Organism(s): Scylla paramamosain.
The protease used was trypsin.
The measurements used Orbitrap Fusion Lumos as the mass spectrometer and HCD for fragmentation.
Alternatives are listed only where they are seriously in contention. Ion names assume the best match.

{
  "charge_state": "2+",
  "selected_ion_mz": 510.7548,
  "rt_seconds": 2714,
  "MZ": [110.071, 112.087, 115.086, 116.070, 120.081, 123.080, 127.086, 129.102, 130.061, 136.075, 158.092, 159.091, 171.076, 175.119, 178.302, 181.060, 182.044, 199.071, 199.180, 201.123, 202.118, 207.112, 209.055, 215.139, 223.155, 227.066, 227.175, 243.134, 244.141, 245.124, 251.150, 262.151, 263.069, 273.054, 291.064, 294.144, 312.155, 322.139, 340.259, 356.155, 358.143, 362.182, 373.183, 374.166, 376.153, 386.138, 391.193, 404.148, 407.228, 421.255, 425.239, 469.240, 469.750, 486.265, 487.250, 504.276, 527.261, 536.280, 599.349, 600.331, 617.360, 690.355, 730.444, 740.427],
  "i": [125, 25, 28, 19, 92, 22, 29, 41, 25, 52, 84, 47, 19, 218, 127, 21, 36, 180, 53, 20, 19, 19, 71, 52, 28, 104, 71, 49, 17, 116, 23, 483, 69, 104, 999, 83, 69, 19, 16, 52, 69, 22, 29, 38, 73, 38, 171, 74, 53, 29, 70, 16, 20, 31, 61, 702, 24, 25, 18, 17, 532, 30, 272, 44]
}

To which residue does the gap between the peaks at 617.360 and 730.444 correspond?
The distance between the peaks is 113.084, which fits the residue mass of leucine or isoleucine (L/I), 113.084.

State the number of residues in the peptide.
Peptide length = 8 residues.

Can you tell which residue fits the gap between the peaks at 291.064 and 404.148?
Gap of 113.084 observed, consistent with residue mass 113.084 for leucine or isoleucine (L/I).

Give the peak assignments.
y1 +R: 175.119
y2 +S: 262.151
y3 +E: 391.193
y4 +L: 504.276
y5 +I: 617.360
y6 +L: 730.444
b2 +(+27.99)-DM(+15.99): 291.064
b3 +L: 404.148
y1-17: 158.092
y2-18: 244.141
y2-17: 245.124
y3-18: 373.183
y3-17: 374.166
y4-18: 486.265
y4-17: 487.250
y5-18: 599.349
y5-17: 600.331
b2-64: 227.066
b2-18: 273.054
b3-18: 386.138
a2: 263.069
a3: 376.153
internal-LI-28: 199.180
internal-LE-28: 215.139
internal-LI: 227.175
internal-LE: 243.134
internal-LIL: 340.259
Imm-R-17: 112.087

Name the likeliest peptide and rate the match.
(+27.99)-DM(+15.99)LILESR 0.90

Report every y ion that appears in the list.
y1, y2, y3, y4, y5 and y6.